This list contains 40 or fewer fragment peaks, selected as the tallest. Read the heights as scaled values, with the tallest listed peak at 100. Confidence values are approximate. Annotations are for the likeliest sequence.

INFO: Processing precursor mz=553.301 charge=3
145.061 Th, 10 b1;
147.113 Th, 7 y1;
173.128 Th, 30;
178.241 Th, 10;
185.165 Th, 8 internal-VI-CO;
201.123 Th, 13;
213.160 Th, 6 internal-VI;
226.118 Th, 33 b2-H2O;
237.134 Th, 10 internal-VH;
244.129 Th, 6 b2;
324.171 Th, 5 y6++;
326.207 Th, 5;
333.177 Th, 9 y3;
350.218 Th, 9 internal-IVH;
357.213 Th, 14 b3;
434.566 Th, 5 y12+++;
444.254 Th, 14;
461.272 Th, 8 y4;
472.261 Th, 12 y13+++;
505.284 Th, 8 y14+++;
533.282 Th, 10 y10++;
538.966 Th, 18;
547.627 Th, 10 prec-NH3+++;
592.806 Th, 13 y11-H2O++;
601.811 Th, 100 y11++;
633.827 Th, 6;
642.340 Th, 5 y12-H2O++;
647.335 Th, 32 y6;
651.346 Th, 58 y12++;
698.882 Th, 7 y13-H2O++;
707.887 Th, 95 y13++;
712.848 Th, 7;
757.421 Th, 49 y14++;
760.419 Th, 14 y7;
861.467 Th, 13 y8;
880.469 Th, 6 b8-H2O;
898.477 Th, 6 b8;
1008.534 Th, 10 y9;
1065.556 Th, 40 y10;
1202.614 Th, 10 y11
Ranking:
1. (carb)-TVIVHGFTLGEKGEK 0.85
PTMs: carbamylation on the N-terminus | Calculated monoisotopic mass: 1656.8835 Da | Intensity explained: 86% | Backbone bonds with an ion: 12 of 14 | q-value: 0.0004 | Protein's organism: Homo sapiens | Neutral mass: 1656.881 Da | Order taken from the database: G10-E11, G13-E14

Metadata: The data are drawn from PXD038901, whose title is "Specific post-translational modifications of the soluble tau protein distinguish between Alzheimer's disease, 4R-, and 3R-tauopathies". Derived from Homo sapiens. Protein digestion was performed with trypsin. Instrument and fragmentation method: Orbitrap Fusion Lumos, HCD.